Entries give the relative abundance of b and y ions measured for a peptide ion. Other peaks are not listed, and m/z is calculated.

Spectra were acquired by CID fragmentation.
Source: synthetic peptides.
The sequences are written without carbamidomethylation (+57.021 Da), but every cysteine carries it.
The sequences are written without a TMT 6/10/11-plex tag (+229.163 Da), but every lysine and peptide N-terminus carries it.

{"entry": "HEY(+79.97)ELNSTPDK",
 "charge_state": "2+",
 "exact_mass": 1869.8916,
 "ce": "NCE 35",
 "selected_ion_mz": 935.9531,
 "peaks": [[367.229,10,"b1"],[376.276,100,"y1"],[491.303,8,"y2"],[496.272,15,"b2"],[502.285,1,"y7++"],[588.355,87,"y3"],[688.321,1,"y9++"],[689.403,21,"y4"],[690.805,9,"b9++"],[739.301,9,"b3"],[776.435,26,"y5"],[868.344,15,"b4"],[890.478,22,"y6"],[981.428,18,"b5"],[1003.562,15,"y7"],[1095.471,31,"b6"],[1132.605,5,"y8"],[1182.503,8,"b7"],[1283.551,7,"b8"],[1375.634,10,"y9"],[1380.603,3,"b9"],[1495.630,56,"b10"],[1504.677,5,"y10"]]}

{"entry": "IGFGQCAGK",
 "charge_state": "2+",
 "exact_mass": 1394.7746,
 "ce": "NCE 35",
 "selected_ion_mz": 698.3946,
 "peaks": [[343.254,28,"b1"],[376.276,18,"y1"],[400.276,16,"b2"],[433.297,25,"y2"],[498.760,1,"y7++"],[504.334,16,"y3"],[527.271,1,"y8++"],[547.344,24,"b3"],[604.366,11,"b4"],[664.365,31,"y4"],[732.424,15,"b5"],[792.424,6,"y5"],[849.445,42,"y6"],[892.455,12,"b6"],[963.492,12,"b7"],[996.513,19,"y7"],[1020.513,14,"b8"],[1053.535,100,"y8"]]}

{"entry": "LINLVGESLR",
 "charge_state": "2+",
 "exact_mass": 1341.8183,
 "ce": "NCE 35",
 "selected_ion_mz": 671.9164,
 "peaks": [[288.203,4,"y2"],[343.254,67,"b1"],[375.235,60,"y3"],[456.338,41,"b2"],[504.278,4,"y4"],[561.299,35,"y5"],[570.381,54,"b3"],[660.367,29,"y6"],[683.465,63,"b4"],[773.452,22,"y7"],[782.534,77,"b5"],[839.555,23,"b6"],[887.495,73,"y8"],[968.598,75,"b7"],[1000.579,100,"y9"],[1055.630,26,"b8"],[1168.714,13,"b9"]]}